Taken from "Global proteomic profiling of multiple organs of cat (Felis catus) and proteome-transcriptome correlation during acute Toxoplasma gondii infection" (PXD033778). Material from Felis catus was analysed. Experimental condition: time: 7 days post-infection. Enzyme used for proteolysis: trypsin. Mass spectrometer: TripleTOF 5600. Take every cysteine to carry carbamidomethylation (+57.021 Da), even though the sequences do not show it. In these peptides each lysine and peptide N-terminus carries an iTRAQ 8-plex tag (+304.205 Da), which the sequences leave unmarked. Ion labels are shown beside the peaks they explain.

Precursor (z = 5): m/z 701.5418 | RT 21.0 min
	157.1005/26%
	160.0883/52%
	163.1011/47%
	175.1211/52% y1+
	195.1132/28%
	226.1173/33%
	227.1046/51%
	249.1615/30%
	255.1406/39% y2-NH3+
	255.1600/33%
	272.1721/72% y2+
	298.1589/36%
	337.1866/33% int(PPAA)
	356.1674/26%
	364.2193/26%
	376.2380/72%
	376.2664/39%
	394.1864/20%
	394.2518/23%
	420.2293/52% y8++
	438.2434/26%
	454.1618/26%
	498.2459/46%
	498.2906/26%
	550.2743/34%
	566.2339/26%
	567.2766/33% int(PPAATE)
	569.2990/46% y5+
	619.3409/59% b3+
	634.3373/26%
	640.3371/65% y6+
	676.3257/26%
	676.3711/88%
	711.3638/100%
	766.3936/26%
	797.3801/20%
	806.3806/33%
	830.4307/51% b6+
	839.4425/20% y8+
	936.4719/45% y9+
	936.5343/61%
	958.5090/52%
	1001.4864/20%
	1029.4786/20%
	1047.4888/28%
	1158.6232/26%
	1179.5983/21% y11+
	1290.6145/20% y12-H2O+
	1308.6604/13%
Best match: AQDGPGQAEPPAATEAQGAGSENEPQAAAPEPR
Confidence: probable
PTMs: only the fixed ones
Chemical formula: C138[13C]7H227N44[15N]O56
Theoretical neutral mass: 3502.6504 Da
Error: +6.3 ppm
Explained intensity: 32%
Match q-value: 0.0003
Residues whose order the peaks leave open: A1-D3, G4-G6, Q7-E22, N23-E24, Q26-A27, A29-E31